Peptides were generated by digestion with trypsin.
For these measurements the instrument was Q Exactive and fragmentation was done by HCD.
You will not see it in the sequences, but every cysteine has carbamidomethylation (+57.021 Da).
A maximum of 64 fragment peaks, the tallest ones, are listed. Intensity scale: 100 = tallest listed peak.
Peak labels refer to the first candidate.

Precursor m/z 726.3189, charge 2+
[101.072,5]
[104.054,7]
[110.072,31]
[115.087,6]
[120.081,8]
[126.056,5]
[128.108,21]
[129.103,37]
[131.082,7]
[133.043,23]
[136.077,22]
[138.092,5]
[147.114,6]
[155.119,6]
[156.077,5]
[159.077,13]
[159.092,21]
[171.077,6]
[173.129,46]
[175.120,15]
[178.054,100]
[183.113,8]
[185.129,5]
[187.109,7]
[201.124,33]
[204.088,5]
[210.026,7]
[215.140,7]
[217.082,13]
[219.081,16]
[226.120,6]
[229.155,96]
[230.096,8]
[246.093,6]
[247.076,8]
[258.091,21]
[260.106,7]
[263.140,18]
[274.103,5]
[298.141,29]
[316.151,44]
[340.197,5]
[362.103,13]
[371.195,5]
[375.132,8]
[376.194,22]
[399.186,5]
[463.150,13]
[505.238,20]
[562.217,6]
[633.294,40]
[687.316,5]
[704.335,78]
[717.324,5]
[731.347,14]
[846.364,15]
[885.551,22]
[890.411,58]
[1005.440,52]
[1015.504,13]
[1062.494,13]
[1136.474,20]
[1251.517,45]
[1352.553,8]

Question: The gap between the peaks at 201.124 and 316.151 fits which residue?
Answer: The residue mass of aspartate (D) is 115.027, which matches the gap of 115.027.

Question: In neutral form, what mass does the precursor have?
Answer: 1450.623 Da, the result of (m/z minus 1.00728) times 2.

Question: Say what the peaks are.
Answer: 175.120 y1 +R, 376.194 y3 +SN, 505.238 y4 +E, 633.294 y5 +Q, 704.335 y6 +A, 890.411 y7 +W, 1005.440 y8 +D, 1136.474 y9 +M, 1251.517 y10 +D, 1352.553 y11 +T, 201.124 b2 +VT, 316.151 b3 +D, 562.217 b5 +MD, 183.113 b2-18, 298.141 b3-18, 173.129 a2, 217.082 int. TD, 219.081 int. DM-28, 247.076 int. DM, 362.103 int. DMD, 463.150 int. TDMD, 101.072 Imm-Q, 104.054 Imm-M, 159.092 Imm-W

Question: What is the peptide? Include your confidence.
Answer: VTDMDWAQESNR
Reliability: 99%